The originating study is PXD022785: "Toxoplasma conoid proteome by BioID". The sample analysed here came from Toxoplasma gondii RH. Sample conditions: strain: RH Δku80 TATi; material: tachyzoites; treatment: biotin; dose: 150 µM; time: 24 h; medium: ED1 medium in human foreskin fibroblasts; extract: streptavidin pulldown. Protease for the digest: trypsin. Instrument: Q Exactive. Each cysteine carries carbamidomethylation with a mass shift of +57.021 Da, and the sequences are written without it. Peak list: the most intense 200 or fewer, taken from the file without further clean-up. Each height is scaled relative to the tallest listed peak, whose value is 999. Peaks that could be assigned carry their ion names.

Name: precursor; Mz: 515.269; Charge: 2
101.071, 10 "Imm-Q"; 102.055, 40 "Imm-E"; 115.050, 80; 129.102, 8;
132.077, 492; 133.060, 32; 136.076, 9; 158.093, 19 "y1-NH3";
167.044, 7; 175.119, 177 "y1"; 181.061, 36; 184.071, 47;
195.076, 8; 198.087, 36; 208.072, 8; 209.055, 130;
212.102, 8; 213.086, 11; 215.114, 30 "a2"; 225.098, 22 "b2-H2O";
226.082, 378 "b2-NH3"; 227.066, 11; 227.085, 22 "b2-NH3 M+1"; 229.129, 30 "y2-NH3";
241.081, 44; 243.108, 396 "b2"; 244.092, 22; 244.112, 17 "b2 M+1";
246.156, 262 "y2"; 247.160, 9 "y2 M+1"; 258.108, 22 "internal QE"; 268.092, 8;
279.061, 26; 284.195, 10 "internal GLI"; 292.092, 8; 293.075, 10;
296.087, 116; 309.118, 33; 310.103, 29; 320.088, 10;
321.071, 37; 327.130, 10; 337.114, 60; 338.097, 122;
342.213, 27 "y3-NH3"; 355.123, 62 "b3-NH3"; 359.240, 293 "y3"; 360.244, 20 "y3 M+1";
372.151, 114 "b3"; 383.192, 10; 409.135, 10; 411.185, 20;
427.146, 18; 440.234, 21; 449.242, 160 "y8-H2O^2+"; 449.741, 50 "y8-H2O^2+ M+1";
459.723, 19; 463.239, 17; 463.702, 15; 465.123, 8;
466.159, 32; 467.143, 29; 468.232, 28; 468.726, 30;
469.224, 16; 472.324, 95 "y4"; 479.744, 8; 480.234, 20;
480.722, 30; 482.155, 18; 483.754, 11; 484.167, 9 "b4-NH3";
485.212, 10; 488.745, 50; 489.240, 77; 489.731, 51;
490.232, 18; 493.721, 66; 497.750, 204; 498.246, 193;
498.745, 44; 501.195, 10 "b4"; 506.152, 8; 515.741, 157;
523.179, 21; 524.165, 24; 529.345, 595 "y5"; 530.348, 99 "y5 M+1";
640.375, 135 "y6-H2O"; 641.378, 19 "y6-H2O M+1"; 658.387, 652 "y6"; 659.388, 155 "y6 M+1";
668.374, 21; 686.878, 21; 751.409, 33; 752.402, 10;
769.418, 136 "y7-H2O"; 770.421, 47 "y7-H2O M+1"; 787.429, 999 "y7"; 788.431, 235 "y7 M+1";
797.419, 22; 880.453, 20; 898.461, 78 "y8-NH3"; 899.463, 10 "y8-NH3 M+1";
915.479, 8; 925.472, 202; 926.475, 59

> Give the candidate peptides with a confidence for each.
NQEEGLIAR
Confidence: 99%

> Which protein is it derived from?
asparagine--tRNA ligase (BN1205_017780, B9Q605), residues 499 to 507.

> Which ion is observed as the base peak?
m/z 787.429 is identified as y7, representing the last 7 residues (EEGLIAR), charge 1+.

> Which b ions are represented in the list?
b2, b3 and b4.